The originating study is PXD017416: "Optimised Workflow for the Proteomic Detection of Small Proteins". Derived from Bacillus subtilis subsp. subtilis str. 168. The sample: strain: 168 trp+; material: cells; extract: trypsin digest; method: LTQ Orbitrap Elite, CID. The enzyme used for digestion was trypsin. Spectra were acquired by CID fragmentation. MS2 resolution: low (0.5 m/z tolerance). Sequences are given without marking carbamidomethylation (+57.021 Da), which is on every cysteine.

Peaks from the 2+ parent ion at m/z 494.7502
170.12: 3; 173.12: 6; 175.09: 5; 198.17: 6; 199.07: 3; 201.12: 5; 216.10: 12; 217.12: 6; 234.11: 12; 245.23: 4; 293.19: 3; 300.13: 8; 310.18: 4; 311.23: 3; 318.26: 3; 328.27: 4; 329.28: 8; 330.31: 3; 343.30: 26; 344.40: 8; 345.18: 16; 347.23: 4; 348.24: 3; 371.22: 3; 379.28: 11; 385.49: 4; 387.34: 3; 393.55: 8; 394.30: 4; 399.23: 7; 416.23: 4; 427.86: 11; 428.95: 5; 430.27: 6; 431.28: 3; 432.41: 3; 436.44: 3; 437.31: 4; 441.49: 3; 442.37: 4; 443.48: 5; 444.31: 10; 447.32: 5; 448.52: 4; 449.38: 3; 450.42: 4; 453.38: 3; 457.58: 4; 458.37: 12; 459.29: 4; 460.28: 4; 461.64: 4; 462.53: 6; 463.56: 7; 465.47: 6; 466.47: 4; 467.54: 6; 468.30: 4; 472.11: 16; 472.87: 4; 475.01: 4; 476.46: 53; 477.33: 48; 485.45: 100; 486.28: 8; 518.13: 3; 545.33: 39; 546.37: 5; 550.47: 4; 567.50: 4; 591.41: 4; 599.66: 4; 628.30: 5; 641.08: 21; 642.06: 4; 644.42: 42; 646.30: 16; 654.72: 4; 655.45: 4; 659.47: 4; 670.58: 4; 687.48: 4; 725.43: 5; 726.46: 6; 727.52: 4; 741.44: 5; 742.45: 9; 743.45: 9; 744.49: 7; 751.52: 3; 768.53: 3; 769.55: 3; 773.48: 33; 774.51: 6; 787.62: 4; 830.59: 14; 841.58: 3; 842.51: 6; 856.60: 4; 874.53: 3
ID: TNEVSDPVK (almost certain)
Mods: none
Elemental formula: C41H69N11O17
Monoisotopic mass: 987.4873 Da
Organism: Bacillus subtilis
Residues whose order the peaks leave open: T1-N2, P7-V8
Ion assignments:
ion	m/z
y3	343.30
y4	458.37
y5	545.33
y6	644.42
y7	773.48
b2	216.10
b3	345.18
b4	444.31
b6	646.30
b8	842.51
b2-H2O	198.17
b3-NH3	328.27
b6-H2O	628.30
b7-H2O	725.43
p-H2O^2	485.45
y4 iso1	459.29
y5 iso1	546.37
y7 iso1	774.51